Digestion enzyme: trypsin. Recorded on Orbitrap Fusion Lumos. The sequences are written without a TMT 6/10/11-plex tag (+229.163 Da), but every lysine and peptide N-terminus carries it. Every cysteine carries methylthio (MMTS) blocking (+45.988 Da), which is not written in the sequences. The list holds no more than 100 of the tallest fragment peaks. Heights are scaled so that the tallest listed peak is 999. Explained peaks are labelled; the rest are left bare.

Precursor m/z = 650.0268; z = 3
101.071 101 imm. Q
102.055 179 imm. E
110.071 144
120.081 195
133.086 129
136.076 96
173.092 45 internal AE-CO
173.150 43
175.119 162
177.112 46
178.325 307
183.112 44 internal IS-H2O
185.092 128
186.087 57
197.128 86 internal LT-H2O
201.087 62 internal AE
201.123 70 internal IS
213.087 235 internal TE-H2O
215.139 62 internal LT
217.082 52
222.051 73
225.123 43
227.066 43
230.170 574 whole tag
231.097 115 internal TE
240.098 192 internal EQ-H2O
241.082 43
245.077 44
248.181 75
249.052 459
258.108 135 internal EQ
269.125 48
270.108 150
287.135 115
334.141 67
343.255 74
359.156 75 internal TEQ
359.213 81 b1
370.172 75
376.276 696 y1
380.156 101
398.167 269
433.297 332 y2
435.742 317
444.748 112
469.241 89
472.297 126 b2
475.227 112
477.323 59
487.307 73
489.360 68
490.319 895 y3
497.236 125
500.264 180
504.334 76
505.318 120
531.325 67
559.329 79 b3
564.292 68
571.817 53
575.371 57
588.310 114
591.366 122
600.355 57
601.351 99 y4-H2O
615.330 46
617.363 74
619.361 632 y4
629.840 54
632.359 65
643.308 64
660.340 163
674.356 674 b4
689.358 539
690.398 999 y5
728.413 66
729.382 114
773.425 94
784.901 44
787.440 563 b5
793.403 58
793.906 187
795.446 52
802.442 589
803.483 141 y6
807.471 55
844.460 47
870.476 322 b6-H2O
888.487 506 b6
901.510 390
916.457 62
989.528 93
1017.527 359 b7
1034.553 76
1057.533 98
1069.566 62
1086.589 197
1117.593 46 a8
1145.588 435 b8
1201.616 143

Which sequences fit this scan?
#1 EISDLTEQIAEGGK, probability 99%

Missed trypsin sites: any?
Zero missed sites.

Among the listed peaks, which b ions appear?
b1, b2, b3, b4, b5, b6, b7 and b8.

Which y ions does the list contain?
y1, y2, y3, y4, y5 and y6.

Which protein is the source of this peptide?
Myosin-2 (Myh2, G3UW82), residues 1515 to 1528; number of other genes with the same peptide: 3.